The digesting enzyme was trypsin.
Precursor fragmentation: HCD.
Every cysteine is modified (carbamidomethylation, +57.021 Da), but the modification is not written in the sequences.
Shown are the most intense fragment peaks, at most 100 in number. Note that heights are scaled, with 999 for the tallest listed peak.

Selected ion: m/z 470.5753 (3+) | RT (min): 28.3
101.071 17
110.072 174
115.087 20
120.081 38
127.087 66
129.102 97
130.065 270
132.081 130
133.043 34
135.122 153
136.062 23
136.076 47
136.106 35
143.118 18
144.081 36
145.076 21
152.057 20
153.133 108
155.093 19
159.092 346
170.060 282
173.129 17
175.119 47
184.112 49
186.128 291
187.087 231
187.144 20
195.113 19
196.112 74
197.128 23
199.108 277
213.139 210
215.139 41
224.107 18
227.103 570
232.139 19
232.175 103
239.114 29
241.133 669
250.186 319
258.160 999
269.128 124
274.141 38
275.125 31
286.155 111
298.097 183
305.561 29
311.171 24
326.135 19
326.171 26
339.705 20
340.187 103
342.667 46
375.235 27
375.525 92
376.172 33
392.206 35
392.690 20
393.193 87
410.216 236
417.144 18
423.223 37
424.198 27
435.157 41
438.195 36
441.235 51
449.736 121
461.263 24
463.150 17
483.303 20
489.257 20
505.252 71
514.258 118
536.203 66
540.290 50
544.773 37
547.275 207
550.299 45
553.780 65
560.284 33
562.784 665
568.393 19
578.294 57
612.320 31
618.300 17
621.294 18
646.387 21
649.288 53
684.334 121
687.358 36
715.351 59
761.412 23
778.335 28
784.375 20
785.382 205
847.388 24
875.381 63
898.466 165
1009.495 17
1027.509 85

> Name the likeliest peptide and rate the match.
WVPEITHHCPK[Label:13C(6)], 99%

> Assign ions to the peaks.
110.072 [imm(H)]; 133.043 [imm(C(cam))]; 135.122 [y1-H2O]; 136.106 [y1-NH3]; 153.133 [y1]; 159.092 [imm(W)]; 187.144 [internal IT-CO]; 197.128 [internal VP]; 199.108 [internal PE-CO]; 215.139 [internal IT]; 227.103 [internal PE]; 232.175 [y2-H2O]; 239.114 [internal TH]; 250.186 [y2]; 258.160 [a2]; 274.141 [y4²⁺]; 275.125 [internal HH]; 286.155 [b2]; 298.097 [internal HC]; 326.171 [internal VPE]; 340.187 [internal PEI]; 342.667 [y5²⁺]; 375.525 [y9³⁺]; 376.172 [internal THH]; 392.206 [y3-H2O]; 393.193 [y6²⁺]; 410.216 [y3]; 423.223 [b7-H2O²⁺]; 435.157 [internal HHC]; 441.235 [internal PEIT]; 449.736 [y7²⁺]; 489.257 [internal ITHH]; 505.252 [y8-H2O²⁺]; 514.258 [y8²⁺]; 536.203 [internal THHC]; 547.275 [y4]; 553.780 [y9-H2O²⁺]; 562.784 [y9²⁺]; 578.294 [internal PEITH]; 612.320 [y10²⁺]; 684.334 [y5]; 715.351 [internal PEITHH]; 785.382 [y6]; 898.466 [y7]; 1009.495 [y8-H2O]; 1027.509 [y8]